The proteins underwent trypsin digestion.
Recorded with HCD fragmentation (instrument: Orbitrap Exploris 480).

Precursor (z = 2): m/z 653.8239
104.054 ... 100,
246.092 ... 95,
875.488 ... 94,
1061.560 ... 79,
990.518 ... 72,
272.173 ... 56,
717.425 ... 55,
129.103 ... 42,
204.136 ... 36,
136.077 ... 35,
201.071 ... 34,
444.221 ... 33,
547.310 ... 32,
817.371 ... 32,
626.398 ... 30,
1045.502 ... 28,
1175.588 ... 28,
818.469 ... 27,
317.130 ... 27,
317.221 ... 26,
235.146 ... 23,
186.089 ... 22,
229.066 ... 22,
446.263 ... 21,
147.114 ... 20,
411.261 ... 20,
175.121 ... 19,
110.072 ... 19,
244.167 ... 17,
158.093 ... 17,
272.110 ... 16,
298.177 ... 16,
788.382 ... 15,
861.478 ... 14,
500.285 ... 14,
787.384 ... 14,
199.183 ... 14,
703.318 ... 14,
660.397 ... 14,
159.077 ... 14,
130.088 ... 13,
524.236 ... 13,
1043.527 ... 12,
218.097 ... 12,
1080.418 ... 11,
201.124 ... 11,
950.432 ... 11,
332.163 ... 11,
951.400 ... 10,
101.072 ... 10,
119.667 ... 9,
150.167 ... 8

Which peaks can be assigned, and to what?
147.114 -> y1 +K | 204.136 -> y2 +G | 317.221 -> y3 +L | 446.263 -> y4 +E | 547.310 -> y5 +T | 660.397 -> y6 +L | 717.425 -> y7 +G | 818.469 -> y8 +T | 875.488 -> y9 +G | 990.518 -> y10 +D | 1061.560 -> y11 +A | 1175.588 -> y12 +N | 246.092 -> b2 +MN | 317.130 -> b3 +A | 129.103 -> y1-H2O | 130.088 -> y1-NH3 | 229.066 -> b2-NH3 | 218.097 -> a2 | 158.093 -> internal-NA-CO | 159.077 -> internal-GT | 186.089 -> internal-NA | 104.054 -> imm. M

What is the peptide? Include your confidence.
MNADGTGLTELGK - 0.99

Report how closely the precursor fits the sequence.
The error is +7.5 ppm, given a calculated m/z of 653.8190.

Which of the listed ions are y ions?
y1, y2, y3, y4, y5, y6, y7, y8, y9, y10, y11 and y12.